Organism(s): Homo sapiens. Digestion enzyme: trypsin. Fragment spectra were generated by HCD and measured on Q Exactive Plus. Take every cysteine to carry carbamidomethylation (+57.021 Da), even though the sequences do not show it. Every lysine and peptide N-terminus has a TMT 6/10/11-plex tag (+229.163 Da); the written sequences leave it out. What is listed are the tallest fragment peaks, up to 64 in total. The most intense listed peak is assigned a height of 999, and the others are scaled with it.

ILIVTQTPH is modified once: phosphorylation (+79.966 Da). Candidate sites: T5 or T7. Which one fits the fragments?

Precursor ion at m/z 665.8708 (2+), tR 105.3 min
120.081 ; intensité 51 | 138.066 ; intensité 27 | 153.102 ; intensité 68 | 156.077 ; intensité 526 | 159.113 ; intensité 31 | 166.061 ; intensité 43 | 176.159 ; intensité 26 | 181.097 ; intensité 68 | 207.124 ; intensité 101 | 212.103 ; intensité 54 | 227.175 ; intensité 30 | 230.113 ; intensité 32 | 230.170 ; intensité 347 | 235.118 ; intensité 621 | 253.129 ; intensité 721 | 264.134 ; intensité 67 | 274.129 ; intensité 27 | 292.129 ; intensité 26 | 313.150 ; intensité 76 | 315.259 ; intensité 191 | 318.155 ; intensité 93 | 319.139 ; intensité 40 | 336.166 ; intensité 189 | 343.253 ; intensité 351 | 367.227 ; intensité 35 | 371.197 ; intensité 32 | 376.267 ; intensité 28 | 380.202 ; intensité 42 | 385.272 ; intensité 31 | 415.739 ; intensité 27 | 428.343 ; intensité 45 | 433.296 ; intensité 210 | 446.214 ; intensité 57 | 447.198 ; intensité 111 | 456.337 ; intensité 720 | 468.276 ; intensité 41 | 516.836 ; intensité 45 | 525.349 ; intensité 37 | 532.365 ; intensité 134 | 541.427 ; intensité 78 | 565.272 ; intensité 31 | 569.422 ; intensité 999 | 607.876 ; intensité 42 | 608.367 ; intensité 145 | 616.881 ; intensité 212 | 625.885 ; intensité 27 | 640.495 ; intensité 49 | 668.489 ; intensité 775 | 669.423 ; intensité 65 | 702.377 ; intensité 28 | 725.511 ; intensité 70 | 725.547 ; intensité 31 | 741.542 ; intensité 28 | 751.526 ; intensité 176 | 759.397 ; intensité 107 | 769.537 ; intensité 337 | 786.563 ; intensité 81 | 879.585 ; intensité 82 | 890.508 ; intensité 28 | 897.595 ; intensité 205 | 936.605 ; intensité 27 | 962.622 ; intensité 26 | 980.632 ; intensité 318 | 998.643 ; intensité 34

A modification at T7 accounts for b5 at 769.537 and b6 at 897.595, whereas one at T5 does not. site: T7 | peptide: ILIVTQT[Phospho]PH.

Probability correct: 0.99
Peak annotations: y1-H2O at 138.066, y1 at 156.077, internal TQ-H2O at 212.103, internal LI at 227.175, internal TQ at 230.113, tag ion at 230.170, y2-H2O at 235.118, y2 at 253.129, a1 at 315.259, y3-H3PO4 at 336.166, b1 at 343.253, a2 at 428.343, b2 at 456.337, a3 at 541.427, y5-H3PO4 at 565.272, b3 at 569.422, prec-H3PO4^2 at 616.881, a4 at 640.495, b4 at 668.489, a5 at 741.542, b5-H2O at 751.526, b5 at 769.537, b6-H2O at 879.585, y8-H3PO4 at 890.508, b6 at 897.595, b7-H3PO4 at 980.632